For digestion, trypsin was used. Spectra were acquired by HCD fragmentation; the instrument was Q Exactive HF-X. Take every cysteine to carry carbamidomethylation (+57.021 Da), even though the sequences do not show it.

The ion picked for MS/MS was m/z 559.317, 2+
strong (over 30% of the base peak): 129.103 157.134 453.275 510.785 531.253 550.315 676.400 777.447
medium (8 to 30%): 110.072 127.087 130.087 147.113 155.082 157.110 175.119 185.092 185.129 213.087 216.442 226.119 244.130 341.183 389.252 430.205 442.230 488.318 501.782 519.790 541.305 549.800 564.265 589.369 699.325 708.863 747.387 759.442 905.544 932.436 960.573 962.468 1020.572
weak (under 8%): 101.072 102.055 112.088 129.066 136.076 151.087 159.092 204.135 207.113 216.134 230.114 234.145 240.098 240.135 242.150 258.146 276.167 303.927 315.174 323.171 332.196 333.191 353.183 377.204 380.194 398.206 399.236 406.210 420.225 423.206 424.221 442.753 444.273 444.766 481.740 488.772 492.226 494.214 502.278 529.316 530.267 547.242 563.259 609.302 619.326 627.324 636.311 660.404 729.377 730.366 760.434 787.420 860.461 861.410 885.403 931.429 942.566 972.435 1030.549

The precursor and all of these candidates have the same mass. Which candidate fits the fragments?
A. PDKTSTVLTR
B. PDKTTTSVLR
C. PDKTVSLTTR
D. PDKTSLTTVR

The answer is PDKTSTVLTR, option A. In terms of matched b and y ions, the counts are 15 for A, 10 for B, 12 for C and 11 for D.

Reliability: 0.99
Matched peaks: 112.088 (imm. R-NH3) | 157.110 (y1-H2O) | 175.119 (y1) | 185.092 (a2) | 213.087 (b2) | 216.134 (internal DK-CO) | 244.130 (internal DK) | 276.167 (y2) | 323.171 (b3-H2O) | 341.183 (b3) | 389.252 (y3) | 424.221 (b4-H2O) | 442.230 (b4) | 444.273 (y8-H2O²⁺) | 444.766 (y8-NH3²⁺) | 453.275 (y8²⁺) | 488.318 (y4) | 501.782 (y9-H2O²⁺) | 502.278 (y9-NH3²⁺) | 510.785 (y9²⁺) | 550.315 (precursor-H2O²⁺) | 589.369 (y5) | 676.400 (y6) | 729.377 (b7) | 759.442 (y7-H2O) | 777.447 (y7) | 905.544 (y8) | 1020.572 (y9)